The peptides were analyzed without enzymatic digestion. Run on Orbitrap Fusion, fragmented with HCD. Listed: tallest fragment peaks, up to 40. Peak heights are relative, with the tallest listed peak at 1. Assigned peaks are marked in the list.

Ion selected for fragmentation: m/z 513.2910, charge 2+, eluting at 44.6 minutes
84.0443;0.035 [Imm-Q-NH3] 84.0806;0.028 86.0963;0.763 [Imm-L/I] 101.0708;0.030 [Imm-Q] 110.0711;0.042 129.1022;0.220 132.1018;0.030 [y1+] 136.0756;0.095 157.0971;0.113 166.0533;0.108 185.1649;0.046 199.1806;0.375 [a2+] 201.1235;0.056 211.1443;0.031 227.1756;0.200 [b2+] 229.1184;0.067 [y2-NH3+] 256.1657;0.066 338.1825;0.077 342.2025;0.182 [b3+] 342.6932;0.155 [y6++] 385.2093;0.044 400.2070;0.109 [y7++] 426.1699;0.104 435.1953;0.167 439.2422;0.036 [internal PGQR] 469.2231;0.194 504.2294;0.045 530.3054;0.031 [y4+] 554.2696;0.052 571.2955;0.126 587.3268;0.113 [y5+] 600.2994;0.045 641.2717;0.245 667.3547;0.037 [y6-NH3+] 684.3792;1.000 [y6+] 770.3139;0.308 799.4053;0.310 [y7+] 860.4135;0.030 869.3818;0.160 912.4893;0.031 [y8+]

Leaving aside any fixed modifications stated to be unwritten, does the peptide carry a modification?
No.

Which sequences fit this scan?
LLDPGQRNI (99%)

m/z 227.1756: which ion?
m/z 227.1756 is due to b2+, that is, the first 2 residues (LL), charge 1+.

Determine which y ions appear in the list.
y1, y4, y5, y6, y7 and y8.